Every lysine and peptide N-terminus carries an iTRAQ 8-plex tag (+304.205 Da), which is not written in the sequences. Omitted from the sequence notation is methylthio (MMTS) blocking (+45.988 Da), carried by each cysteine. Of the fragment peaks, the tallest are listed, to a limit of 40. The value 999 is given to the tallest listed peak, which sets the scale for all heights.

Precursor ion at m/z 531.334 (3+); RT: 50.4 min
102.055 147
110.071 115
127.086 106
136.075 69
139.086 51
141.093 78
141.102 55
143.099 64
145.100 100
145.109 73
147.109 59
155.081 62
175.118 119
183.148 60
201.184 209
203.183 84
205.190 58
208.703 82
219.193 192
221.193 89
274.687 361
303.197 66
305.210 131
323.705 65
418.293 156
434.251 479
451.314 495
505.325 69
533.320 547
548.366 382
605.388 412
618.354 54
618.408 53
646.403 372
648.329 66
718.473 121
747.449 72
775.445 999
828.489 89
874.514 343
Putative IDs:
#1 EVIEVLGPK [99%]
Modifications: only the fixed ones
Elemental formula: C59[13C]14H126N16[15N]2O20
Theoretical neutral mass: 1590.9806 Da
Intensity explained: 72%
Backbone bonds with an ion: 8 of 8
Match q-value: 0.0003
Neutral mass: 1590.980 Da
Fragment ions: [(775.445, "b4"), (533.320, "b2"), (451.314, "y1"), (434.251, "b1"), (605.388, "y3"), (548.366, "y2"), (646.403, "b3"), (274.687, "y2++"), (874.514, "b5"), (102.055, "imm(E)"), (305.210, "whole tag"), (718.473, "y4"), (127.086, "int. GP-CO"), (747.449, "a4"), (505.325, "a2"), (303.197, "y3++"), (155.081, "int. GP"), (618.408, "a3")]

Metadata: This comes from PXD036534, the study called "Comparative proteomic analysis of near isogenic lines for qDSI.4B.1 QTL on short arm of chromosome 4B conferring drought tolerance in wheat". Derived from Triticum aestivum. Sample conditions: strain: near-isogenic line pair qDSI.4B.1-8; material: flag leaf; time: 7 days after anthesis; fraction: 8. enzyme=trypsin. The data come from Q Exactive HF.